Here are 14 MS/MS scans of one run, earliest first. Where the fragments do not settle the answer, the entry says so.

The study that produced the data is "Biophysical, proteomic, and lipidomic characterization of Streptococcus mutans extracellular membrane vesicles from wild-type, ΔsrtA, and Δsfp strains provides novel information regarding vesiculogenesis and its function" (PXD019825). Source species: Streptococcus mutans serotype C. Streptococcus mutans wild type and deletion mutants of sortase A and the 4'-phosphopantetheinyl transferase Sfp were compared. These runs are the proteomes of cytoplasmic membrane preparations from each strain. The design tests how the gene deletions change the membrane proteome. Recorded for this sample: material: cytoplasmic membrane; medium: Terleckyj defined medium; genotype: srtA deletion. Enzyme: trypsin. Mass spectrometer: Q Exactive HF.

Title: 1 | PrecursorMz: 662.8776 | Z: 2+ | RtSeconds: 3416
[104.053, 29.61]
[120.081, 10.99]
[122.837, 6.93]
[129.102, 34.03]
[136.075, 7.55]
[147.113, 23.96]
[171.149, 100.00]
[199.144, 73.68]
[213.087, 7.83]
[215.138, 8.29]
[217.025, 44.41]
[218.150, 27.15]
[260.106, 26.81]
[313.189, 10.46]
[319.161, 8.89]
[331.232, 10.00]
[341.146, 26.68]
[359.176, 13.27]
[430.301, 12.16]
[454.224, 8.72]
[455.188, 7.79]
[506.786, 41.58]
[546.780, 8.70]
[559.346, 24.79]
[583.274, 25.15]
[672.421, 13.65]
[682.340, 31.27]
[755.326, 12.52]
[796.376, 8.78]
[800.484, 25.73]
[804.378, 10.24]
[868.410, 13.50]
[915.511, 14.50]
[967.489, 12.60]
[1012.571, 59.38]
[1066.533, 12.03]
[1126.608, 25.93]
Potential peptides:
1) VVNPDQIEVIAK (very high)
Chemical formula: C59H101N15O19
Explained intensity: 71%
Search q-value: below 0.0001
Marked peaks: 147.113 is y1, 218.150 is y2, 331.232 is y3, 430.301 is y4, 559.346 is y5, 672.421 is y6, 800.484 is y7, 915.511 is y8, 1012.571 is y9, 506.786 is y9(2+), 1126.608 is y10, 199.144 is b2, 313.189 is b3, 129.102 is y1-18, 171.149 is a2, 213.087 is int(PD), 341.146 is int(PDQ), 455.188 is int(NPDQ), 583.274 is int(PDQIE), 682.340 is int(PDQIEV)

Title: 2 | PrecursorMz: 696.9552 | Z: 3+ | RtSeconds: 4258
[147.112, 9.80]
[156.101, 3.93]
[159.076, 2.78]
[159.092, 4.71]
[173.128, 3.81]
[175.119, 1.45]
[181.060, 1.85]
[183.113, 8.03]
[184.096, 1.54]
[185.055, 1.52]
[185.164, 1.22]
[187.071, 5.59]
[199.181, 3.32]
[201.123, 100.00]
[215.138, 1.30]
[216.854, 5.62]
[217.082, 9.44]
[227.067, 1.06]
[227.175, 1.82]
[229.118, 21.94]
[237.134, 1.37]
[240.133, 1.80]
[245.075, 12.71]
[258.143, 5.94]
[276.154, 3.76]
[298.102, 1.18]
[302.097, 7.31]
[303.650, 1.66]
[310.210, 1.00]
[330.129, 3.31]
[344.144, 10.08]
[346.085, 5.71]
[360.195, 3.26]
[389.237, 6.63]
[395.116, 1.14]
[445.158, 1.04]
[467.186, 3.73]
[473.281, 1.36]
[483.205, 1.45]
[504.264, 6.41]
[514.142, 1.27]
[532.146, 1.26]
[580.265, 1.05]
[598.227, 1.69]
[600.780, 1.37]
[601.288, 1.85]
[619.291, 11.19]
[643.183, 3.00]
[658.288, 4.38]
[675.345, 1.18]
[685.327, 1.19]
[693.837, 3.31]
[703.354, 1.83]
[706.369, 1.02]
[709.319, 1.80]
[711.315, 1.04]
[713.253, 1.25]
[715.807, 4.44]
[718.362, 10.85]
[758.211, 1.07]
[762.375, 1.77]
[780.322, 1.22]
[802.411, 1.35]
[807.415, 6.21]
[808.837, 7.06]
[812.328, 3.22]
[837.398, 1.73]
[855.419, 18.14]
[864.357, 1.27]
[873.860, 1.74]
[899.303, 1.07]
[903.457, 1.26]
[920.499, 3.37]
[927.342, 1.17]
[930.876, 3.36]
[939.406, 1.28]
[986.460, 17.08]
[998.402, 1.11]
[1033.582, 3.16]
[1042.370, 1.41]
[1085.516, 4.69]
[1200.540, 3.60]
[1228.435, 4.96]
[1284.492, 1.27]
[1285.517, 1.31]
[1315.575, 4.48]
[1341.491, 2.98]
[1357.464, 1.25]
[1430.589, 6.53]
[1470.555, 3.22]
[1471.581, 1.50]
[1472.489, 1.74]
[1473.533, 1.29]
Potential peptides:
1) DLDEGEDDDVMHVDDLEK (very high)
Chemical formula: C84H129N21O39S
Explained intensity: 73%
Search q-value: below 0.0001
Marked peaks: 147.112 is y1, 276.154 is y2, 389.237 is y3, 504.264 is y4, 619.291 is y5, 718.362 is y6, 855.419 is y7, 986.460 is y8, 1085.516 is y9, 1200.540 is y10, 600.780 is y10(2+), 1315.575 is y11, 658.288 is y11(2+), 1430.589 is y12, 715.807 is y12(2+), 780.322 is y13(2+), 808.837 is y14(2+), 930.876 is y16(2+), 229.118 is b2, 344.144 is b3, 1470.555 is b13, 258.143 is y2-18, 601.288 is y5-18, 837.398 is y7-18, 864.357 is y15-18(2+), 201.123 is a2, 159.076 is int(EG-28), 187.071 is int(EG), 217.082 is int(DE-28), 227.067 is int(DE-18), 237.134 is int(HV), 245.075 is int(DE), 302.097 is int(DEG), 330.129 is int(DDV), 346.085 is int(DDD), 467.186 is int(HVDD)

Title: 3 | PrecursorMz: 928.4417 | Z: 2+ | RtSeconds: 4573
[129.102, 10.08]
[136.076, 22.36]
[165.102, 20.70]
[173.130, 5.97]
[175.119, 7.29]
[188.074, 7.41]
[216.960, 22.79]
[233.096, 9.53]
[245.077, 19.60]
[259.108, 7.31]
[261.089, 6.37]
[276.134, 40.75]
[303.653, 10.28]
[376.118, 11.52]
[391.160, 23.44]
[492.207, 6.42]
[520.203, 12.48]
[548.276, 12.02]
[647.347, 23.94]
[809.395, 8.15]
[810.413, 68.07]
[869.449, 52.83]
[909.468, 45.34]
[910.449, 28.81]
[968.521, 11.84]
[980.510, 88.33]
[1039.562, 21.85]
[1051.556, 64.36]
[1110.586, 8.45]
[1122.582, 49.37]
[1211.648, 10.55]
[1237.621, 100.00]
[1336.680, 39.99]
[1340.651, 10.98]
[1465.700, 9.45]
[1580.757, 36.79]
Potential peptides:
1) FQDEVDAAAVYVNASTR (very high)
Chemical formula: C80H122N22O29
Explained intensity: 72%
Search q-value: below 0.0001
Marked peaks: 175.119 is y1, 548.276 is y5, 647.347 is y6, 810.413 is y7, 909.468 is y8, 980.510 is y9, 1051.556 is y10, 1122.582 is y11, 1237.621 is y12, 1336.680 is y13, 1465.700 is y14, 1580.757 is y15, 276.134 is b2, 391.160 is b3, 520.203 is b4, 259.108 is b2-17, 492.207 is a4, 245.077 is int(DE), 136.076 is immonium Y
Probable co-eluting peptide: TDDNAETAAVPSYSFIR, 2+, precursor 928.94. Ions: 869.449 is y7, 968.521 is y8, 1039.562 is y9, 1110.586 is y10, 1211.648 is y11

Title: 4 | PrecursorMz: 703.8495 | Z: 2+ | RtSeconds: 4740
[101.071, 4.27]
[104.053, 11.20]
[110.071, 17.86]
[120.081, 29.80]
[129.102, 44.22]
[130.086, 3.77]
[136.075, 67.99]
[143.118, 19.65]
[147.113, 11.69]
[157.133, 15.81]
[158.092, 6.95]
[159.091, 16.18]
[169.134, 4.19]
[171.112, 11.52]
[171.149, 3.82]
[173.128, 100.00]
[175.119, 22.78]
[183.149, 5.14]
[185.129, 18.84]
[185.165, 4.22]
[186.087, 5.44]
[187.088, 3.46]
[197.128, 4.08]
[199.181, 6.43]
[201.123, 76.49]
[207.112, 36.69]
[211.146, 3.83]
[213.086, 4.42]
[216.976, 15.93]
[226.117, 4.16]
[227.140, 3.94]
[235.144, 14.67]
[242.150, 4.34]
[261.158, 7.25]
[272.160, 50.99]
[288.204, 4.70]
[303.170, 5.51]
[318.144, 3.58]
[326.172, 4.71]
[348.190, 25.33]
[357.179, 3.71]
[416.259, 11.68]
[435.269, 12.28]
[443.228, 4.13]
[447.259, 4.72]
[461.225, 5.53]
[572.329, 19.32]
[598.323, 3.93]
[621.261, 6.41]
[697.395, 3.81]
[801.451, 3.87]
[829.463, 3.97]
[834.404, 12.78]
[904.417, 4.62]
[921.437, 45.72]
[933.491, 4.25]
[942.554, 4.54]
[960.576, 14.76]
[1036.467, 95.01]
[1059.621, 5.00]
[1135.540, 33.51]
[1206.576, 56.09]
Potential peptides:
1) SIAVDSMMHFIR (very high)
Chemical formula: C61H99N17O17S2
Explained intensity: 64%
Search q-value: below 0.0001
Marked peaks: 175.119 is y1, 288.204 is y2, 435.269 is y3, 572.329 is y4, 834.404 is y6, 921.437 is y7, 461.225 is y7(2+), 1036.467 is y8, 1135.540 is y9, 1206.576 is y10, 201.123 is b2, 272.160 is b3, 158.092 is y1-17, 904.417 is y7-17, 173.128 is a2, 143.118 is int(AV-28), 157.133 is int(IA-28), 171.112 is int(AV), 185.129 is int(IA), 261.158 is int(FI), 104.053 is immonium M, 110.071 is immonium H, 120.081 is immonium F

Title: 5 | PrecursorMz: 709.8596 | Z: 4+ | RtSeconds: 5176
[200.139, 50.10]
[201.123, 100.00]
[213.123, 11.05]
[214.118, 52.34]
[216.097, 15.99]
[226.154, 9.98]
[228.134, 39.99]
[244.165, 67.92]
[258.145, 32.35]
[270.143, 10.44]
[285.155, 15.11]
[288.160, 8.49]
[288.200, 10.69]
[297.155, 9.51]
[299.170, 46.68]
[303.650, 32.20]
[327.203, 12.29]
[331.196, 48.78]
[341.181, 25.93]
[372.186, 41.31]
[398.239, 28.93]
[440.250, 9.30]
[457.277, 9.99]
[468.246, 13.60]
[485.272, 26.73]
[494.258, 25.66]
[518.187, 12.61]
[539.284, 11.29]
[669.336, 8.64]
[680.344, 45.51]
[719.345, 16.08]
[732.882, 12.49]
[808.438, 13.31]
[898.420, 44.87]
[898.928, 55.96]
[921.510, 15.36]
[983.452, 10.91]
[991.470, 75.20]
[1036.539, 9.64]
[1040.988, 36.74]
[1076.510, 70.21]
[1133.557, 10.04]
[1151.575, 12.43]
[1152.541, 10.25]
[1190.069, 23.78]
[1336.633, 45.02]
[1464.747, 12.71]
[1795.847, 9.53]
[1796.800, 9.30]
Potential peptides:
1) TVSAVNIAVWSEDKGQDDLKWYSPK (very high)
Chemical formula: C128H194N32O41
Explained intensity: 85%
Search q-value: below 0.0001
Marked peaks: 244.165 is y2, 331.196 is y3, 494.258 is y4, 680.344 is y5, 808.438 is y6, 921.510 is y7, 1036.539 is y8, 1151.575 is y9, 1336.633 is y11, 1464.747 is y12, 732.882 is y12(2+), 1795.847 is y15, 898.420 is y15(2+), 991.470 is y16(2+), 1040.988 is y17(2+), 1076.510 is y18(2+), 1190.069 is y20(2+), 201.123 is b2, 288.160 is b3, 226.154 is y2-18, 1133.557 is y9-18, 270.143 is b3-18, 341.181 is b4-18, 440.250 is b5-18, 200.139 is int(NI-28), 214.118 is int(VN), 228.134 is int(NI), 258.145 is int(VSA), 285.155 is int(AVN), 299.170 is int(NIA), 327.203 is int(VNI), 372.186 is int(SAVN), 398.239 is int(AVNI), 518.187 is int(WSED), 898.928 is y15(2+)+i

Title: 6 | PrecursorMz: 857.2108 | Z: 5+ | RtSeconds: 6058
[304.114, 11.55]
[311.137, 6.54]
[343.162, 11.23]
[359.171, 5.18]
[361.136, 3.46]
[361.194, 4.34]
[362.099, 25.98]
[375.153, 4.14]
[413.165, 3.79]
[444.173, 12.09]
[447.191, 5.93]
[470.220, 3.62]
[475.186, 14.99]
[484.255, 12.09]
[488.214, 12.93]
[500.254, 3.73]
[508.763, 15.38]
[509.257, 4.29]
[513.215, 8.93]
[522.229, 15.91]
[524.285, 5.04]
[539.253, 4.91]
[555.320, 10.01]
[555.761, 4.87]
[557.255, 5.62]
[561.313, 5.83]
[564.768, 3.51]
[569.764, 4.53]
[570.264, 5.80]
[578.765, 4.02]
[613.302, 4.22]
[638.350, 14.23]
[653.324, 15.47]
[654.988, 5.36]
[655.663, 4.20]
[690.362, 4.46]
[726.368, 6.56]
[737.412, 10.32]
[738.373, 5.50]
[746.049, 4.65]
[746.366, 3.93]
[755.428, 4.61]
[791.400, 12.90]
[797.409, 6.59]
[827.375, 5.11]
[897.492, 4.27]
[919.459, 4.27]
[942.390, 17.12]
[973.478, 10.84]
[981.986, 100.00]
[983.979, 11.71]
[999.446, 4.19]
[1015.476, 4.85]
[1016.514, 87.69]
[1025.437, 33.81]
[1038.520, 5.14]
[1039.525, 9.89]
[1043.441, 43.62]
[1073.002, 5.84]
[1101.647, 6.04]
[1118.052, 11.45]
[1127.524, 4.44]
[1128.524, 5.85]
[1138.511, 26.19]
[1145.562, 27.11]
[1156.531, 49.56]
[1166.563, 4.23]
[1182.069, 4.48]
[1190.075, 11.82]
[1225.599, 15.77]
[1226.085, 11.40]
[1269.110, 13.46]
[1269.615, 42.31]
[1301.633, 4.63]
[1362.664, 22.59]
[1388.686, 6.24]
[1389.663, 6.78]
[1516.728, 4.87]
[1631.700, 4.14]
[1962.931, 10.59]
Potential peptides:
1) SVSHIEC(+57.02)DTIIM(+15.99)DDISASDTIPFNEIHNSQVALEHEAK (high)
Chemical formula: C181H285N49O67S2
Explained intensity: 27%
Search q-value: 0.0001
Marked peaks: 484.255 is y4, 613.302 is y5, 726.368 is y6, 797.409 is y7, 1225.599 is y11, 1362.664 is y12, 738.373 is y13(2+), 1962.931 is y17, 981.986 is y17(2+), 654.988 is y17(3+), 1038.520 is y18(2+), 1190.075 is y21(2+), 1269.110 is y23(2+), 524.285 is b5, 653.324 is b6, 973.478 is y17-17(2+), 304.114 is int(SDT), 359.171 is int(PFN)
Probable co-eluting peptide: VLDGAVTVLDAQSGVEPQTETVWR, 3+, precursor 857.44. Ions: 361.194 is y2, 561.313 is y4, 755.428 is b8, 791.400 is y6, 919.459 is y7, 1016.514 is y8, 1301.633 is y11, 1516.728 is y13

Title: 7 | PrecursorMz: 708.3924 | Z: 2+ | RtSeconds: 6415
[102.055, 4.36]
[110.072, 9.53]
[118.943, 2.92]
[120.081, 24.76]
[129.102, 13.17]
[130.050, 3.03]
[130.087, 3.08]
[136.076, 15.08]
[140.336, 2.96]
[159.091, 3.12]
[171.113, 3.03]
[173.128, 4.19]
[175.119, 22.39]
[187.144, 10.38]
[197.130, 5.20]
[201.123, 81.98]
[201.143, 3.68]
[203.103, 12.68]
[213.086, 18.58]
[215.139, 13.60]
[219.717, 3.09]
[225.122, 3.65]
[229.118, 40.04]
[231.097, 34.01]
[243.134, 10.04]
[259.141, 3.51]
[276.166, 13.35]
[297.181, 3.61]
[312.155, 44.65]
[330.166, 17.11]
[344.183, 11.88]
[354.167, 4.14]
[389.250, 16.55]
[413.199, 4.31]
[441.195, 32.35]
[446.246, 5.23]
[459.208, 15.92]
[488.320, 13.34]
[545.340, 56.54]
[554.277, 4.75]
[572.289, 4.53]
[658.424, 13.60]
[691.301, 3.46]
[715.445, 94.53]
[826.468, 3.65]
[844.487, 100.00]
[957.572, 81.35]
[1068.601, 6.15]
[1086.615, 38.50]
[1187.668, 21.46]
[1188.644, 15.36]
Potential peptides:
1) DLTELEGLGVLTR (very high)
Chemical formula: C61H106N16O22
Explained intensity: 87%
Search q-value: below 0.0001
Marked peaks: 175.119 is y1, 276.166 is y2, 389.250 is y3, 488.320 is y4, 545.340 is y5, 658.424 is y6, 715.445 is y7, 844.487 is y8, 957.572 is y9, 1086.615 is y10, 1187.668 is y11, 229.118 is b2, 330.166 is b3, 459.208 is b4, 572.289 is b5, 259.141 is y2-17, 1068.601 is y10-18, 312.155 is b3-18, 441.195 is b4-18, 554.277 is b5-18, 201.123 is a2, 171.113 is int(GL), 187.144 is int(LT-28), 197.130 is int(LT-18), 203.103 is int(TE-28), 213.086 is int(TE-18), 215.139 is int(LT), 225.122 is int(EL-18), 231.097 is int(TE), 243.134 is int(EL), 344.183 is int(LTE), 102.055 is immonium E

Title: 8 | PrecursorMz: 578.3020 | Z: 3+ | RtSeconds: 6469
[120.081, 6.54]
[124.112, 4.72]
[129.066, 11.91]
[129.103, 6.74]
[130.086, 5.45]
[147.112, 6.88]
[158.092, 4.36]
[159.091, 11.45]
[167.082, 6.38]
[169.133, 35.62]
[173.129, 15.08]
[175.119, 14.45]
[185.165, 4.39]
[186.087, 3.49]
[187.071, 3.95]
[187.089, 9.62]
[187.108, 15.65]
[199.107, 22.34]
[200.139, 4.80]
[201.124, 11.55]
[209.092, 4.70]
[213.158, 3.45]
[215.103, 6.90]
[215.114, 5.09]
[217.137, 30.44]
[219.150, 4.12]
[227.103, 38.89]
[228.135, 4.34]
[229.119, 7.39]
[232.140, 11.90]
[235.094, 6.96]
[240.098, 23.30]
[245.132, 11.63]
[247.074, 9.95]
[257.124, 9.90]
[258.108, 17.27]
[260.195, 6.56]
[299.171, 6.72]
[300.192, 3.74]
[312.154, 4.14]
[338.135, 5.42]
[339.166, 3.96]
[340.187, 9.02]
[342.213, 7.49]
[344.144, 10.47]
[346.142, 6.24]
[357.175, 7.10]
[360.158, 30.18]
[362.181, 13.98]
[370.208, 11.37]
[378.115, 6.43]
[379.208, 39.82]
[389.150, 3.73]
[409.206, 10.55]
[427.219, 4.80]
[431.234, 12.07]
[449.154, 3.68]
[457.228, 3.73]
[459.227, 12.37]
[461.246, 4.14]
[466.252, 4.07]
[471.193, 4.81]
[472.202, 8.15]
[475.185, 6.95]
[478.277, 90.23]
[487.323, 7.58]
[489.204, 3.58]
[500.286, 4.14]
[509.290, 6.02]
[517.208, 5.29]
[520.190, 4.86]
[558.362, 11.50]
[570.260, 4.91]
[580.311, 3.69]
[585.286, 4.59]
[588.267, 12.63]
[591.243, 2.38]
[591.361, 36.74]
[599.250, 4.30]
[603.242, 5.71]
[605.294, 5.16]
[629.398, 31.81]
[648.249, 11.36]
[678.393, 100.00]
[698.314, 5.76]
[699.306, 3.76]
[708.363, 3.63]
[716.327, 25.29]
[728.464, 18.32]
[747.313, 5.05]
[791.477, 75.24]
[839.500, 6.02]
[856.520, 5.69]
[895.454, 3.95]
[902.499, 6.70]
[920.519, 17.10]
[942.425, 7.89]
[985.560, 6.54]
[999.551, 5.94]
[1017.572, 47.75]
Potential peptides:
1) LMDVEQPELSIVFGR (very high)
Chemical formula: C77H125N19O24S
Explained intensity: 70%
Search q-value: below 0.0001
Marked peaks: 175.119 is y1, 232.140 is y2, 379.208 is y3, 478.277 is y4, 591.361 is y5, 678.393 is y6, 791.477 is y7, 920.519 is y8, 1017.572 is y9, 509.290 is y9(2+), 245.132 is b2, 360.158 is b3, 459.227 is b4, 588.267 is b5, 716.327 is b6, 942.425 is b8, 158.092 is y1-17, 215.114 is y2-17, 362.181 is y3-17, 461.246 is y4-17, 500.286 is y9-18(2+), 570.260 is b5-18, 698.314 is b6-18, 699.306 is b6-17, 217.137 is a2, 431.234 is a4, 173.129 is int(LS-28), 185.165 is int(IV-28), 187.108 is int(DV-28), 199.107 is int(PE-28), 201.124 is int(LS), 209.092 is int(PE-18), 213.158 is int(IV), 215.103 is int(DV), 227.103 is int(PE), 229.119 is int(VE), 240.098 is int(EQ-18), 247.074 is int(MD), 258.108 is int(EQ), 300.192 is int(SIV), 339.166 is int(VEQ-18), 340.187 is int(PEL), 344.144 is int(DVE), 346.142 is int(MDV), 357.175 is int(VEQ), 427.219 is int(PELS), 472.202 is int(DVEQ), 475.185 is int(MDVE), 120.081 is immonium F
Probable co-eluting peptide: MMDAAAGVEQVAANIIK, 3+, precursor 577.96. Ions: 147.112 is y1, 260.195 is y2, 378.115 is b3, 449.154 is b4, 487.323 is y4, 520.190 is b5, 558.362 is y5, 629.398 is y6, 648.249 is b7, 728.464 is y7, 747.313 is b8, 856.520 is y8, 985.560 is y9

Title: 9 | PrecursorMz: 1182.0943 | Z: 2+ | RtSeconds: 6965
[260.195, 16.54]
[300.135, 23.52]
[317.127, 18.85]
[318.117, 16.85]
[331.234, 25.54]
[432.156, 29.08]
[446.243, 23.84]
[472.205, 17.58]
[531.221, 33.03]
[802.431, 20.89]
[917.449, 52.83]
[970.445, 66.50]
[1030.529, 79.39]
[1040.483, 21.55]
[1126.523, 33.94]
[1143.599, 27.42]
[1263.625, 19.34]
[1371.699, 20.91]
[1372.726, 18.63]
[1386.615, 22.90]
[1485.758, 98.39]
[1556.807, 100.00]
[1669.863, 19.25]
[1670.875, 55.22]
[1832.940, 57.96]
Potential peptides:
1) GGMADVYLANDLILDNEEVAIK (high)
Chemical formula: C103H167N25O36S
Explained intensity: 63%
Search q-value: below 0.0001
Marked peaks: 260.195 is y2, 331.234 is y3, 802.431 is y7, 917.449 is y8, 1030.529 is y9, 1143.599 is y10, 1485.758 is y13, 1556.807 is y14, 1669.863 is y15, 1832.940 is y16, 317.127 is b4, 432.156 is b5, 531.221 is b6

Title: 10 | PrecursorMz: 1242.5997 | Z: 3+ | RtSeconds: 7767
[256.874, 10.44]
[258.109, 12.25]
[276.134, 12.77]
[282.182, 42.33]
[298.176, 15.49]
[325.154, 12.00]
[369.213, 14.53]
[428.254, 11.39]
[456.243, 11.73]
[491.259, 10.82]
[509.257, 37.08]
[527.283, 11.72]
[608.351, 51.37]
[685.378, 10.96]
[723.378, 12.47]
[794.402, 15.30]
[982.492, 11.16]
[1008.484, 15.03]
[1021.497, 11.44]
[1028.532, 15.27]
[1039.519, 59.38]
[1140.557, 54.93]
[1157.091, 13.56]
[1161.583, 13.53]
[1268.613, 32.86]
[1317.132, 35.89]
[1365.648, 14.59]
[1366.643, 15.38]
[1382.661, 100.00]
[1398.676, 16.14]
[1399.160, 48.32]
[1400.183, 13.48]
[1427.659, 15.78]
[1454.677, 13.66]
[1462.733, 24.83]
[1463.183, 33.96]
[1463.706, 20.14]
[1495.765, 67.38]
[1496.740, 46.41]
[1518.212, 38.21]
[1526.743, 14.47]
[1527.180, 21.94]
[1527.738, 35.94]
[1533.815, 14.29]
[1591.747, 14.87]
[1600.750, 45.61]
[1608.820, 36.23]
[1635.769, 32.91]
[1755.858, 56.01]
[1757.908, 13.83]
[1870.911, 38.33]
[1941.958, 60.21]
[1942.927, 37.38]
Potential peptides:
1) GTSPIAFQQYFSSEQLADFLLNQTGSTADRYAAK (high)
Chemical formula: C166H249N43O55
Explained intensity: 62%
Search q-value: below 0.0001
Marked peaks: 608.351 is y5, 723.378 is y6, 794.402 is y7, 982.492 is y9, 1039.519 is y10, 1140.557 is y11, 1268.613 is y12, 1382.661 is y13, 1495.765 is y14, 1608.820 is y15, 1870.911 is y17, 1941.958 is y18, 1317.132 is y24(2+), 1398.676 is y25(2+), 1462.733 is y26(2+), 1526.743 is y27(2+), 1635.769 is y29(2+), 456.243 is b5, 527.283 is b6, 1021.497 is y10-18, 1365.648 is y13-17, 1518.212 is y27-17(2+), 1591.747 is y28-17(2+), 325.154 is b4-18, 258.109 is int(EQ), 276.134 is int(FQ), 282.182 is int(PIA), 298.176 is int(SPI), 369.213 is int(SPIA), 1366.643 is y13-17+i

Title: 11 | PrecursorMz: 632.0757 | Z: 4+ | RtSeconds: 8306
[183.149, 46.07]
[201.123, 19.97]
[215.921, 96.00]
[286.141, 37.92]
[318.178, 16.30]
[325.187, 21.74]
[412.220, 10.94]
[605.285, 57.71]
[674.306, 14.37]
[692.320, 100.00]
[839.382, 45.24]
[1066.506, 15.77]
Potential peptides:
1) GDLVTVAETYISPINLFSGTENGK (high)
Chemical formula: C112H177N27O39
Explained intensity: 71%
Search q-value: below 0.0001
Marked peaks: 318.178 is y3, 605.285 is y6, 692.320 is y7, 839.382 is y8, 1066.506 is y10, 286.141 is b3, 674.306 is y7-18, 201.123 is int(VT), 325.187 is int(PIN), 412.220 is int(SPIN)

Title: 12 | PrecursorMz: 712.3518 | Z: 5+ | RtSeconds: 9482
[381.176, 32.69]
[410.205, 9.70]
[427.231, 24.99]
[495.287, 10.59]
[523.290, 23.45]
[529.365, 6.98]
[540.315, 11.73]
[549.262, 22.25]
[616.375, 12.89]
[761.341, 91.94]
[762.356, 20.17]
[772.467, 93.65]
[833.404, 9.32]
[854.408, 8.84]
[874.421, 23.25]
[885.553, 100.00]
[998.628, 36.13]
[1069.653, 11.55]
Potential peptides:
1) GLAYEAEVPVNWVEELGTAIANEEVLPDGTSER (low)
Marked peaks: 549.262 is y5, 761.341 is y7, 381.176 is y7(2+), 874.421 is y8, 833.404 is b8
Probable co-eluting peptide: LGANAILGVSIAVAR, 2+, precursor 712.93. Ions: 427.231 is b5, 540.315 is b6, 616.375 is y6, 772.467 is y8, 885.553 is y9, 998.628 is y10

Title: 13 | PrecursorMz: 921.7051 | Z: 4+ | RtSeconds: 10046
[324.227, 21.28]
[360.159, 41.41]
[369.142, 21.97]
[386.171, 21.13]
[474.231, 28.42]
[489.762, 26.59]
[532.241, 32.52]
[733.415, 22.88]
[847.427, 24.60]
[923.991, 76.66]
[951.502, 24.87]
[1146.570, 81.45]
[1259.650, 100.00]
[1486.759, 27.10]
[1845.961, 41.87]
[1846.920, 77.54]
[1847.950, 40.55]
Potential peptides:
1) DMIATIENFAQEQAEFPVYNILGEIHTYGELK (low)
Marked peaks: 847.427 is y7, 1146.570 is y10, 1259.650 is y11, 1845.961 is y16, 360.159 is b3, 532.241 is b5, 474.231 is int(PVYN)

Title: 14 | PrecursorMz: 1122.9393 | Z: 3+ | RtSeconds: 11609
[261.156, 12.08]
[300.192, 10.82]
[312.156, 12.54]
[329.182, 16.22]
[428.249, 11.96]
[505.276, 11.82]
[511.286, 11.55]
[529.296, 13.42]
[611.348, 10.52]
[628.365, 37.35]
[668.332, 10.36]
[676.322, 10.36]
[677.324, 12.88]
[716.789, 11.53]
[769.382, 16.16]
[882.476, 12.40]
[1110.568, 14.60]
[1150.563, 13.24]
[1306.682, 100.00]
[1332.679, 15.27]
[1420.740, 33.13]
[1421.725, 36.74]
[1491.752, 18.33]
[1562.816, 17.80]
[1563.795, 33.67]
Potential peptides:
1) SIVTQVIESGFNGIFLVAANPVDILTYATWK (high)
Chemical formula: C158H244N36O45
Explained intensity: 71%
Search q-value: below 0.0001
Marked peaks: 505.276 is y4, 668.332 is y5, 769.382 is y6, 882.476 is y7, 1110.568 is y9, 1306.682 is y11, 1420.740 is y12, 1562.816 is y14, 300.192 is b3, 529.296 is b5, 628.365 is b6, 1332.679 is b13, 511.286 is b5-18, 611.348 is b6-17, 312.156 is int(PVD), 329.182 is int(VTQ), 428.249 is int(VTQV)